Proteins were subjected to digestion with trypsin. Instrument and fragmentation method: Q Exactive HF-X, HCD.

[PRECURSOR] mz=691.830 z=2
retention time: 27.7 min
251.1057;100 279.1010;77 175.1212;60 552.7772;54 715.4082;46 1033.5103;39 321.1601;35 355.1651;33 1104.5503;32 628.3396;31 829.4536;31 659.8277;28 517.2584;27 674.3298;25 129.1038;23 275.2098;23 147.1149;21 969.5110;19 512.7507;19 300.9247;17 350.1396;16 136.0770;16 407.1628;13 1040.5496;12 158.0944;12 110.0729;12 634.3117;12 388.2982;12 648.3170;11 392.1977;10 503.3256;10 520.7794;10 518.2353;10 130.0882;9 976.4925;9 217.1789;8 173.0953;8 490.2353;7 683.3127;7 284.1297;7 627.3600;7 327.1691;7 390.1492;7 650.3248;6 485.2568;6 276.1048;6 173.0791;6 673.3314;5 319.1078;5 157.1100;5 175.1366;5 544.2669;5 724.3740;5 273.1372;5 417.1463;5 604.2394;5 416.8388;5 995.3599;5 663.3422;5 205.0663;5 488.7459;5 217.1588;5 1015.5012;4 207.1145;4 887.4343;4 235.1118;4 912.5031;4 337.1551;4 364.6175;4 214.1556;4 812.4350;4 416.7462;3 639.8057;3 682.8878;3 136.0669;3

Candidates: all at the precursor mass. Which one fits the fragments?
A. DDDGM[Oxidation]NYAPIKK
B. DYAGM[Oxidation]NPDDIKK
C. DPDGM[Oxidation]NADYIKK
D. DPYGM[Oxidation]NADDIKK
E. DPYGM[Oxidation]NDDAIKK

DYAGM[Oxidation]NPDDIKK, candidate B. b and y ion matches: 5 for A, 17 for B, 5 for C, 6 for D and 5 for E.

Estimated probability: 0.90
Explained peaks:
129.10	y1-18
130.09	y1-17
136.08	Y immonium
147.11	y1
205.07	internal-GM[Oxidation]
207.11	internal-YA-28
235.11	internal-YA
251.11	a2
275.21	y2
276.10	internal-AGM[Oxidation]
279.10	b2
350.14	b3
388.30	y3
390.15	internal-AGM[Oxidation]N
407.16	b4
485.26	y9-64^2
488.75	y8^2
503.33	y4
517.26	y9^2
520.78	y10-64^2
544.27	y10-17^2
552.78	y10^2
634.31	y11^2
659.83	prec-64^2
683.31	prec-17^2
715.41	y6
812.44	y7-17
829.45	y7
969.51	y9-64
976.49	y8
995.36	b9
1015.50	y9-18
1033.51	y9
1040.55	y10-64
1104.55	y10